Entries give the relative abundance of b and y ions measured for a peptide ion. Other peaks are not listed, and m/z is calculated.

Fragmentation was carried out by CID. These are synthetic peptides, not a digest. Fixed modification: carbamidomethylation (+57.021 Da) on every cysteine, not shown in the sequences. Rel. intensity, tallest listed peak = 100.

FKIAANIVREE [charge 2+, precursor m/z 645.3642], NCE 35
276.171 26 b(2)
277.103 4 y(2)
389.255 23 b(3)
415.722 5 y(7)++
433.204 25 y(3)
460.292 14 b(4)
507.783 13 y(9)++
531.329 13 b(5)
532.273 29 y(4)
571.838 44 b(10)++
758.456 11 b(7)
759.400 39 y(6)
830.437 43 y(7)
857.524 13 b(8)
901.474 89 y(8)
1013.625 6 b(9)
1014.558 100 y(9)
1142.653 2 y(10)

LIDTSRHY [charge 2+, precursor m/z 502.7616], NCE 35
182.081 4 y(1)
227.175 17 b(2)
281.640 2 y(4)++
319.140 6 y(2)
332.164 6 y(5)++
342.202 12 b(3)
343.695 1 b(6)++
389.678 33 y(6)++
412.225 26 b(7)++
443.250 4 b(4)
446.220 32 y(7)++
475.241 7 y(3)
530.282 1 b(5)
562.273 11 y(4)
663.321 25 y(5)
686.383 8 b(6)
778.348 100 y(6)
823.442 11 b(7)
891.432 2 y(7)

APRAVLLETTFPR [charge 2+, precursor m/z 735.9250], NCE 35
272.172 11 y(2)
325.198 11 b(3)
361.240 2 b(7)++
396.235 5 b(4)
419.240 9 y(3)
425.761 5 b(8)++
432.235 2 y(7)++
476.285 2 b(9)++
495.304 7 b(5)
520.288 12 y(4)
526.809 2 b(10)++
538.311 1 y(9)++
608.388 12 b(6)
621.336 100 y(5)
648.869 2 b(12)++
651.880 71 y(11)++
700.406 11 y(12)++
721.472 22 b(7)
750.378 22 y(6)
850.515 78 b(8)
863.462 38 y(7)
951.562 7 b(9)
976.546 48 y(8)
1052.610 15 b(10)
1075.615 28 y(9)
1146.652 61 y(10)
1199.678 41 b(11)
1296.731 6 b(12)

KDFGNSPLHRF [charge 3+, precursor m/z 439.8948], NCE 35
166.086 2 y(1)
230.127 4 y(3)++
322.187 5 y(2)
325.151 2 b(6)++
335.195 17 y(5)++
373.677 2 b(7)++
378.711 4 y(6)++
391.198 8 b(3)
430.219 2 b(8)++
459.246 20 y(3)
464.243 5 y(8)++
498.749 1 b(9)++
537.778 23 y(9)++
562.262 3 b(5)
572.330 8 y(4)
576.799 4 b(10)++
595.291 100 y(10)++
649.294 6 b(6)
669.383 12 y(5)
756.415 2 y(6)